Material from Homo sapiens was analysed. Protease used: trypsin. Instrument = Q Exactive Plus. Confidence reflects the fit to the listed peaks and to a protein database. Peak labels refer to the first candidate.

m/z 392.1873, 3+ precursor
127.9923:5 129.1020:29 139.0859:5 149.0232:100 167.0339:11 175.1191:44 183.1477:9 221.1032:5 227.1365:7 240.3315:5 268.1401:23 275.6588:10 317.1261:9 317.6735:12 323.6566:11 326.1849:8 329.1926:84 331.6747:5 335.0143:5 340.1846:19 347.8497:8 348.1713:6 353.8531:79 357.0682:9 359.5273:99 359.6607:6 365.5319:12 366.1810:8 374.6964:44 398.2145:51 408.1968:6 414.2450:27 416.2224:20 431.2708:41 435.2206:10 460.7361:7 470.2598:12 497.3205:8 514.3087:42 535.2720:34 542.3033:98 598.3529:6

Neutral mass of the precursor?
1173.540 Da, which is the difference m/z − 1.00728 multiplied by 3.

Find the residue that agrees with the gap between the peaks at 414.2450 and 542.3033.
The gap equals 128.0583 and corresponds to glutamine (Q), which has a residue mass of 128.0586.

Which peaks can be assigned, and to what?
- 175.1191: y1+
- 268.1401: y5-H3PO4++
- 317.1261: y5++
- 329.1926: y3+
- 331.6747: b6-NH3++
- 340.1846: b6++
- 359.5273: precursor-H3PO4+++
- 374.6964: b7-H3PO4++
- 398.2145: y4-H3PO4+
- 414.2450: b4+
- 460.7361: y9-H3PO4++
- 514.3087: a5+
- 535.2720: y5-H3PO4+
- 542.3033: b5+

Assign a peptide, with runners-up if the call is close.
* RLGSQHS(+79.97)PGR | confident

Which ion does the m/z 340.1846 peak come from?
That's b6++ at m/z 340.1846, in other words the first 6 residues (RLGSQH), charge 2+.